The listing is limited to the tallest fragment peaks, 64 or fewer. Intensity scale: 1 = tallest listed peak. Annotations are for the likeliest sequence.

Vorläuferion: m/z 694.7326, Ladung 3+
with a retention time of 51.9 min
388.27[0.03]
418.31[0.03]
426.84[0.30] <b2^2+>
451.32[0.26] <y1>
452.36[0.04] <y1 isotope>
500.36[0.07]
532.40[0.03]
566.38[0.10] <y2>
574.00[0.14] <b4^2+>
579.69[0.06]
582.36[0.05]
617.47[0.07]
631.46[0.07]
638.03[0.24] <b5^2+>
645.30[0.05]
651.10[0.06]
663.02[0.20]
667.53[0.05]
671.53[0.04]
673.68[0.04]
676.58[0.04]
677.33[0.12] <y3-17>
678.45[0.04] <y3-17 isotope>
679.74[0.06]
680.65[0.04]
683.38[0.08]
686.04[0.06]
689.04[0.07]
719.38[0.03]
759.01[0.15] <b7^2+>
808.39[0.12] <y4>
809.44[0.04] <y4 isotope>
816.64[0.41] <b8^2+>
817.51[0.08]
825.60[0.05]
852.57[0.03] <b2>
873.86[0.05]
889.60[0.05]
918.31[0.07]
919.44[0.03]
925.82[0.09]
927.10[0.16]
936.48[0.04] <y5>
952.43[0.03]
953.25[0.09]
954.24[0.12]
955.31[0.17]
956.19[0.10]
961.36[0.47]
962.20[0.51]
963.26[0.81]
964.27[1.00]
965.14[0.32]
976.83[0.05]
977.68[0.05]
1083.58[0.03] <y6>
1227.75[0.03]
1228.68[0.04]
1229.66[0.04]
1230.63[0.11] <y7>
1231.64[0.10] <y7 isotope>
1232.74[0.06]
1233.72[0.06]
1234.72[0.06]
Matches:
  (+304.21)-K(+304.21)DFFQNQDK(+304.21): 99%
Modifications: a TMTpro tag on the N-terminus, a TMTpro tag on K1 and a TMTpro tag on K9
Elemental formula: C76[13C]21H151N17[15N]6O26
Monoisotopic mass: 2081.1727 Da
Precursor mass error: +1.6 ppm
Share of listed intensity explained: 28%
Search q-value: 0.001
Neutral mass: 2081.176 Da
Order taken from the database: K1-D2, N6-Q7

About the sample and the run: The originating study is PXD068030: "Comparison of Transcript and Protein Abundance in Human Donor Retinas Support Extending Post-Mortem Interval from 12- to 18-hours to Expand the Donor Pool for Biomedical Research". Origin (species): Homo sapiens. Experimental condition: material: retina (macular punch inferior to fovea); mixed in multiplex: post-mortem interval 12 h and 18 h, 7 donors; fraction: high pH fraction 34% acetonitrile. Protease: trypsin. Instrument: Orbitrap Eclipse; fragmentation: CID. Fragment masses are of low resolution, good to about 0.5 m/z.